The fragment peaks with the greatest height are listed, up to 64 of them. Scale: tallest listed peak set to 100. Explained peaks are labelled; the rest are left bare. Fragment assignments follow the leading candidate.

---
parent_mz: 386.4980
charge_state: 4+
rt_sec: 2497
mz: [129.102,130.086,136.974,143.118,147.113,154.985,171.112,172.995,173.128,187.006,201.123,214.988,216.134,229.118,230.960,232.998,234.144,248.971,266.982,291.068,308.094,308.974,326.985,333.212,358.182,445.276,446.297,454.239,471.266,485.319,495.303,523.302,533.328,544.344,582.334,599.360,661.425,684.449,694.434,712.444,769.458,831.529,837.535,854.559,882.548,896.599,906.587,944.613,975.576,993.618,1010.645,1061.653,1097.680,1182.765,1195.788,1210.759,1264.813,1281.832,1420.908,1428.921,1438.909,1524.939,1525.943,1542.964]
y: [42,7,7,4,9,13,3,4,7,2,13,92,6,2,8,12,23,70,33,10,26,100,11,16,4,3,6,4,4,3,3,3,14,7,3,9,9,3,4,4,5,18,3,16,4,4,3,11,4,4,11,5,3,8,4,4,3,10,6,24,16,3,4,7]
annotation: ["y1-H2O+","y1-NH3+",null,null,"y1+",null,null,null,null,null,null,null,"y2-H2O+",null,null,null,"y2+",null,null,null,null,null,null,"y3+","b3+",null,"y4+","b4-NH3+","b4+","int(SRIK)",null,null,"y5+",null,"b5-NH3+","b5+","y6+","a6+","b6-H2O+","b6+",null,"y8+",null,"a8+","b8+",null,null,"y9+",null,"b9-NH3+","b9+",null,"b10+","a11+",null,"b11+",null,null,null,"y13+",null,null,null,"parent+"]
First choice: NSRIKLGLKSLVSK
Reliability: low
Other possibilities: NSRIKLGIKSLVSK - low
The sequence fits with Ile and with Leu.

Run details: The biological source of the sample is Homo sapiens. Sample details: strain: Jurkat; material: cells; health: T-cell acute lymphoblastic leukemia; treatment: lysis with sodium deoxycholate; dose: 0.25% (w/v); extract: HLA class I immunoprecipitation (W6/32); fraction: pooled even fractions. Undigested sample; no protease applied. MS used: Orbitrap Fusion Lumos.